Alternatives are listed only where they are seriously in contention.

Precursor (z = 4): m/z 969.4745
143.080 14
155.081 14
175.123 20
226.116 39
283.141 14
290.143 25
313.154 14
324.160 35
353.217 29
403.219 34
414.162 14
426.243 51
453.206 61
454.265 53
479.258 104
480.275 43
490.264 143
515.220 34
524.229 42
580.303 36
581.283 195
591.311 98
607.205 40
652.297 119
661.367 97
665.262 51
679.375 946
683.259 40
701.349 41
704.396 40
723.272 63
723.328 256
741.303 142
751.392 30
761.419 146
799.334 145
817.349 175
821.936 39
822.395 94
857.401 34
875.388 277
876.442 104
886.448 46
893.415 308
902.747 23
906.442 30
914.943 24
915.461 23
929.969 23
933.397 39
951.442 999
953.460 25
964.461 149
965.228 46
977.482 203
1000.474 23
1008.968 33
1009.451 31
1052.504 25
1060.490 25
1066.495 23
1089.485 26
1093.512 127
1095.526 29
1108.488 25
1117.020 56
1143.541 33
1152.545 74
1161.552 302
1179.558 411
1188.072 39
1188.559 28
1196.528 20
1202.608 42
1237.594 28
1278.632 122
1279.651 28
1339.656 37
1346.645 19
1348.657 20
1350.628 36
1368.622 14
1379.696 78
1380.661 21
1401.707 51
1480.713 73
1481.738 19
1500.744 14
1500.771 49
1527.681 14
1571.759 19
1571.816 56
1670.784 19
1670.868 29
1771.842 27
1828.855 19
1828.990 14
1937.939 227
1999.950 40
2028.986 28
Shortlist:
#1 VMPLDDITGKTMEEVLWETSSTIDIGDRDHVSER | outside chance, 35%
Observed mass: 3873.869 Da
Ion assignments: y4 490.264, p-NH3(4+) 965.228, y9-H2O 1052.504, b24(2+) 1346.645, b27-NH3(2+) 1480.713, p(2+) 1937.939

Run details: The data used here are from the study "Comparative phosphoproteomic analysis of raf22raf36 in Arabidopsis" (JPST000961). Taxon: Arabidopsis thaliana. Protein digestion was performed with trypsin. Recorded on TripleTOF 5600.